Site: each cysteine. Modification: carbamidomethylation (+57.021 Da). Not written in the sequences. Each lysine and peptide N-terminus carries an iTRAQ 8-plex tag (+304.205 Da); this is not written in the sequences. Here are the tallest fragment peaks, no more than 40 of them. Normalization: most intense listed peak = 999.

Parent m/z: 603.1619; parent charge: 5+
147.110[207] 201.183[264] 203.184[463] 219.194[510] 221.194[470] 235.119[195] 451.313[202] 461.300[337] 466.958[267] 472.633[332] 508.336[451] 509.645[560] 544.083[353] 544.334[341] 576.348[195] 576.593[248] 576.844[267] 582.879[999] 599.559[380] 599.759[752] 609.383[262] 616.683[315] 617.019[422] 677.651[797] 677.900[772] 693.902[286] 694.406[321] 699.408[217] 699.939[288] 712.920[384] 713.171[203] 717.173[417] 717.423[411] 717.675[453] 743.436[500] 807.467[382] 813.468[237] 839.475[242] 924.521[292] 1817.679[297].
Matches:
1. GVLTGKPHQVKDETTGK (firm)
Modified residues: only the fixed ones | Chemical formula: C105[13C]28H227N35[15N]4O38 | Calculated mass: 3010.7850 Da | Mass error: -3.9 ppm | Bond coverage: 10 of 16 | Neutral mass: 3010.773 Da | Order not fixed by the main ion series: G1-V2, T4-K6, P7-H8, K11-D12, E13-T14
Interpreted peaks: int. PH 235.119, y1 451.313, b2 461.300, b8³⁺ 466.958, y2 508.336, b9³⁺ 509.645, b6²⁺ 582.879, precursor-H2O⁵⁺ 599.559, precursor-NH3⁵⁺ 599.759, y3 609.383, y11³⁺ 616.683, y11³⁺ isotope 617.019, y7²⁺ 693.902, y7²⁺ isotope 694.406, b8²⁺ 699.939, y8²⁺ 743.436, y9²⁺ 807.467, y14³⁺ 813.468, y5 839.475, y11²⁺ 924.521

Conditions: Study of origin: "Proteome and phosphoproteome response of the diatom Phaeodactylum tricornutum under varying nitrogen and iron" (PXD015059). Biological source: Phaeodactylum tricornutum. Recorded for this sample: material: cells; fraction: fraction 1. Mass spectrometer used: LTQ Orbitrap Velos.